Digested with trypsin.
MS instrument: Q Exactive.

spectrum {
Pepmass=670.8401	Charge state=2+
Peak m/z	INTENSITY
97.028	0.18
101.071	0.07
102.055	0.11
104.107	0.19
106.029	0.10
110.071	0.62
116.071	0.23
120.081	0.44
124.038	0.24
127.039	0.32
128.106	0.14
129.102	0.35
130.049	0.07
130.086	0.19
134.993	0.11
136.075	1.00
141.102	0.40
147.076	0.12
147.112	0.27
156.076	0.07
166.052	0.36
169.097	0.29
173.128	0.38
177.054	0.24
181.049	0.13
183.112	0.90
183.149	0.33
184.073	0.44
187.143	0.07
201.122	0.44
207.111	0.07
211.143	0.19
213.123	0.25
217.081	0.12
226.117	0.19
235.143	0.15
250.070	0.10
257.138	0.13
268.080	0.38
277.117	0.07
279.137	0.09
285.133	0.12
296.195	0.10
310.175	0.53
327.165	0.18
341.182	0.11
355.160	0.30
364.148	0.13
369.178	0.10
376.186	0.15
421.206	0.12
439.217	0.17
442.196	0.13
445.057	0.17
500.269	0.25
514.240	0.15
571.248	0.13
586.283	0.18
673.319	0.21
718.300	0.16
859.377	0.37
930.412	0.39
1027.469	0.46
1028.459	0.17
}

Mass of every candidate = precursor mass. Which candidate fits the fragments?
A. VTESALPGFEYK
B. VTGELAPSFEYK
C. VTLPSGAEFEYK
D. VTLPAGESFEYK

Select D (VTLPAGESFEYK). Match counts for b and y ions: 5 for A, 8 for B, 8 for C and 10 for D.

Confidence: 0.99
Assignments:
  102.055 imm. E
  120.081 imm. F
  129.102 y1-H2O
  130.086 y1-NH3
  136.075 imm. Y
  141.102 int. PA-CO
  147.112 y1
  169.097 int. PA
  173.128 a2
  183.112 b2-H2O
  183.149 int. LP-CO
  201.122 b2
  211.143 int. LP
  217.081 int. ES
  226.117 int. PAG
  277.117 int. FE
  296.195 b3-H2O
  310.175 y2
  355.160 int. PAGE
  364.148 int. ESF
  421.206 y3-H2O
  439.217 y3
  514.240 y9^2+
  586.283 y4
  673.319 y5
  859.377 y7
  930.412 y8
  1027.469 y9